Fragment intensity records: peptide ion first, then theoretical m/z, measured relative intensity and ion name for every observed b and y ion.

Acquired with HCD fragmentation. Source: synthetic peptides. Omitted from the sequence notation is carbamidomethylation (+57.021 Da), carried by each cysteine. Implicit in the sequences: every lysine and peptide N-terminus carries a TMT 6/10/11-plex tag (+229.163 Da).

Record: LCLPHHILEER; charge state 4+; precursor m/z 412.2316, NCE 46
- 343.254(100) b1+
- 503.285(86) b2+
- 175.119(57) y1+
- 304.162(54) y2+
- 616.369(41) b3+
- 546.288(34) y4+
- 659.372(26) y5+
- 796.431(25) y6+
- 433.204(22) y3+
- 850.481(12) b5+
- 398.719(5) y6++
- 217.106(4) y3++
- 713.422(4) b4+
- 933.490(2) y7+
- 425.744(1) b5++
- 467.249(1) y7++

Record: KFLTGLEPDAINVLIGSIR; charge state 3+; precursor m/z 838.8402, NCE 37
- 503.328(100) b5++
- 624.392(88) b7++
- 559.871(54) b6++
- 1267.737(53) y12+
- 730.432(49) b9++
- 871.536(46) y8+
- 474.818(35) b4++
- 1055.657(35) y10+
- 658.425(33) y6+
- 424.294(31) b3++
- 765.950(27) b10++
- 367.752(25) b2++
- 175.119(23) y1+
- 432.257(22) y4+
- 545.341(21) y5+
- 757.493(18) y7+
- 1005.650(18) b5+
- 587.428(17) b1+
- 1247.776(16) b7+
- 984.620(15) y9+
- 1170.684(14) y11+
- 294.218(12) b1++
- 1118.734(12) b6+
- 734.497(11) b2+
- 847.581(10) b3+
- 879.514(9) b12++
- 822.492(7) b11++
- 948.628(7) b4+
- 1396.779(7) y13+
- 288.203(5) y2+
- 672.918(5) b8++
- 1566.885(4) y15+
- 1667.933(4) y16+
- 375.235(3) y3+
- 1459.856(3) b9+
- 634.372(2) y12++
- 929.048(2) b13++
- 1509.864(2) y14+
- 1530.893(1) b10+
- 1781.017(1) y17+
- 1928.085(1) y18+

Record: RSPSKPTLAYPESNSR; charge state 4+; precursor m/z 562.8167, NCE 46
- 689.321(100) y6+
- 463.226(70) y4+
- 592.269(57) y5+
- 606.877(51) b7++
- 663.419(37) b8++
- 404.920(29) b7+++
- 175.119(28) y1+
- 507.827(26) b5++
- 442.615(22) b8+++
- 698.937(17) b9++
- 345.164(14) y6++
- 386.271(13) b1+
- 466.294(10) b9+++
- 852.385(10) y7+
- 193.639(9) b1++
- 262.151(9) y2+
- 657.388(9) b4+
- 376.194(7) y3+
- 556.353(7) b6++
- 923.422(6) y8+
- 371.238(5) b6+++
- 570.356(5) b3+
- 237.155(4) b2++
- 338.887(4) b5+++
- 473.303(4) b2+
- 1212.746(3) b7+
- 329.198(2) b4++
- 780.469(2) b10++
- 1234.606(2) y11+
- 520.648(1) b10+++
- 1036.506(1) y9+
- 1037.570(1) b15++